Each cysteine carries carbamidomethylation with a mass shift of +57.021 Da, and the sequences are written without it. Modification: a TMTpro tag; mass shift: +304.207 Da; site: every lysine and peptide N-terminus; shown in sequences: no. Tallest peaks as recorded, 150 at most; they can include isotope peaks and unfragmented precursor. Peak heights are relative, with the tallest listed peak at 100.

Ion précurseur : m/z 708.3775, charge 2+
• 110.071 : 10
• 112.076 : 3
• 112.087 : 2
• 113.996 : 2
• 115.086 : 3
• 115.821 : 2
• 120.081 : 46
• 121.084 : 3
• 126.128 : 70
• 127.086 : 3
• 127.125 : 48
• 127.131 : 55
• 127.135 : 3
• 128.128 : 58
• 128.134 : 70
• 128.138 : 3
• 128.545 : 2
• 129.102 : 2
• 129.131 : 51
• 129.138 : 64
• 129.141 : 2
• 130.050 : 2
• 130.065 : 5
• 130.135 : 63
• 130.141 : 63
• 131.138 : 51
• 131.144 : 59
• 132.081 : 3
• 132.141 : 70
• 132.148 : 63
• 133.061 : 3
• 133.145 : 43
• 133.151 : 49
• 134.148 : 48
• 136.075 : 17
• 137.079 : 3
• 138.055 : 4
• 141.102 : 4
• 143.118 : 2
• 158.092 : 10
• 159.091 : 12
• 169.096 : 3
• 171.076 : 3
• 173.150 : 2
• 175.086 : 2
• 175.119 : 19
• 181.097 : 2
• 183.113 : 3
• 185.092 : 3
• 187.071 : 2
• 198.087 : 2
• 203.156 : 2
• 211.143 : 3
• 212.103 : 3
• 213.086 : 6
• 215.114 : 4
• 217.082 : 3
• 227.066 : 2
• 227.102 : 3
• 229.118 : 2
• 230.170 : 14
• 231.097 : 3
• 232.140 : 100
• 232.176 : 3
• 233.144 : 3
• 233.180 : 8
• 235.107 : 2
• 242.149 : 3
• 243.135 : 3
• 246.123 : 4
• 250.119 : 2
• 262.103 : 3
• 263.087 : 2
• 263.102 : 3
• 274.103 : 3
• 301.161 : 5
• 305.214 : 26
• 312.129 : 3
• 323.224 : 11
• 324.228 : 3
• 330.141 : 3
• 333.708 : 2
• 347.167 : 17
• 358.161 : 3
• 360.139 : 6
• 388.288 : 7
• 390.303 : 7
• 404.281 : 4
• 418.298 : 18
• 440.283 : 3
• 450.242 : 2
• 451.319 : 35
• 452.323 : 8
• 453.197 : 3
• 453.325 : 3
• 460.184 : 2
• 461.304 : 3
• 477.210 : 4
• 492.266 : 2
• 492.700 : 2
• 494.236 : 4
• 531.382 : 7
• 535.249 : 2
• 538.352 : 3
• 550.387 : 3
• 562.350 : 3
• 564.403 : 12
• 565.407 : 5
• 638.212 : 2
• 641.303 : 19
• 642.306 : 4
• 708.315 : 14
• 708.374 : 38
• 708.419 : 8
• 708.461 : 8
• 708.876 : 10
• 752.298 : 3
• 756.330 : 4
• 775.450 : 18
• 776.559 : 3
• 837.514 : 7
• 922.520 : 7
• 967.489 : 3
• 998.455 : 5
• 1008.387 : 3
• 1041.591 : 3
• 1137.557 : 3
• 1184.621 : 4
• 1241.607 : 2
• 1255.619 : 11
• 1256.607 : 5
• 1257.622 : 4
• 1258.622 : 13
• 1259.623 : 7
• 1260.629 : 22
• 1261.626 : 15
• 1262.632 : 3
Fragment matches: immonium R-NH3 (112.087) | immonium F (120.081) | immonium F 13C (121.084) | reporter ion (126.128) | reporter ion (127.125) | reporter ion (127.131) | reporter ion (127.135) | reporter ion (128.128) | reporter ion (128.134) | reporter ion (128.138) | reporter ion (129.131) | reporter ion (129.138) | reporter ion (129.141) | reporter ion (130.135) | reporter ion (130.141) | reporter ion (131.138) | reporter ion (131.144) | reporter ion (132.141) | reporter ion (132.148) | reporter ion (133.145) | reporter ion (133.151) | reporter ion (134.148) | y1-NH3 (158.092) | y1 (175.119) | y2-NH3 (215.114) | y2 (232.140) | y2 13C (233.144) | internal DF-CO (235.107) | internal LQ(deam) (243.135) | internal DF (263.102) | cleaved tag (305.214) | y3-NH3 (330.141) | y3 (347.167) | internal LQ(deam)D (358.161) | a1 (390.303) | b1 (418.298) | y4-NH3 (477.210) | y4 (494.236) | b2 (531.382) | y5 (641.303) | y5 13C (642.306) | prec^2 (708.374) | prec^2 13C (708.876) | y6 (756.330) | b4 (775.450) | b5 (922.520) | y8 (998.455) | b7 (1184.621)
Proposed peptides:
  LLQ(deam)DFFN(deam)GR - 99%
Mods: deamidation on Q3 and deamidation on N7
Elemental formula: C59[13C]7H99N13[15N]2O19
Precursor error: -0.9 ppm
Explained intensity: 75%
Source protein: Heat shock 70 kDa protein 1A (HSPA1A, P0DMV8)
Position in protein: 349-357
Protein's organism: Homo sapiens

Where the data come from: The sample was taken from Homo sapiens. The proteins had been digested by trypsin. Instrument: Orbitrap Exploris 480, HCD.